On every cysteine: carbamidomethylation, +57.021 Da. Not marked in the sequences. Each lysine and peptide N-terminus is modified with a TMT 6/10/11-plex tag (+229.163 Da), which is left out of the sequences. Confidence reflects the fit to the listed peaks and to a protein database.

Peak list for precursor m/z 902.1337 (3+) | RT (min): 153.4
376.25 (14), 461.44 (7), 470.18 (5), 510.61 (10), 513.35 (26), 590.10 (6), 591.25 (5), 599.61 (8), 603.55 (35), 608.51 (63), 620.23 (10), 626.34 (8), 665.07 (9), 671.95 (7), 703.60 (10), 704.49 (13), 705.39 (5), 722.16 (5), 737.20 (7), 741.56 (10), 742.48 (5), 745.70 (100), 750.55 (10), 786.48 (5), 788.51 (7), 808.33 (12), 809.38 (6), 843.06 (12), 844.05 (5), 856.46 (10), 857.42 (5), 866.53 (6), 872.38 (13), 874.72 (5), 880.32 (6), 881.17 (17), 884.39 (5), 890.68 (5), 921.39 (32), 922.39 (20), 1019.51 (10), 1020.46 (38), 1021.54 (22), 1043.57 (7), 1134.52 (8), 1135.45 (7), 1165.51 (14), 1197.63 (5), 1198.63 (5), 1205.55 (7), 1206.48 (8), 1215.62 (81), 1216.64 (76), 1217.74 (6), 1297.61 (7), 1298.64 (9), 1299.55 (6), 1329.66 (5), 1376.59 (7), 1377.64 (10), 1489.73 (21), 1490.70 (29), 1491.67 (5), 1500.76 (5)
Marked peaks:
y1 376.25
y2 513.35
y3 626.34
y5 856.46
y6 1019.51
y8 1215.62
y8 2+ 608.51
y9 2+ 665.07
y10 2+ 722.16
y11 2+ 750.55
y13 2+ 843.06
b4 620.23
b6 808.33
b7 921.39
b8 1020.46
b9 1134.52
b10 1205.55
b10 2+ 603.55
b12 1376.59
b13 1489.73
b13 2+ 745.70
b20 2+ 1165.51
y8-H2O 1197.63
y4 or y11-H2O 2+ 741.56
b6 iso1 809.38
y5 iso1 857.42
b7 iso1 922.39
b8 iso1 1021.54
b9 iso1 1135.45
y8 iso1 1216.64
Hits:
#1 SGMDMGIVNAGNLPVYDDIHK	0.99
Calculated monoisotopic mass: 2703.3766 Da; Precursor mass error: +1.0 ppm; Share of listed intensity explained: 72%; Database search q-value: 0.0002; Protein: Methionine synthase (MTR, Q99707); Protein positions: 605-625; Order not shown by the fragments: S1-D4, M5-G6, P14-V15

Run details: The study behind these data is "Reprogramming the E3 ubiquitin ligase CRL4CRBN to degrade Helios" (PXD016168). Sampled organism(s): Homo sapiens. Proteins were digested with trypsin. Recorded with CID fragmentation (instrument: Orbitrap Fusion Lumos). The fragment scans are low resolution (about ±0.5 m/z).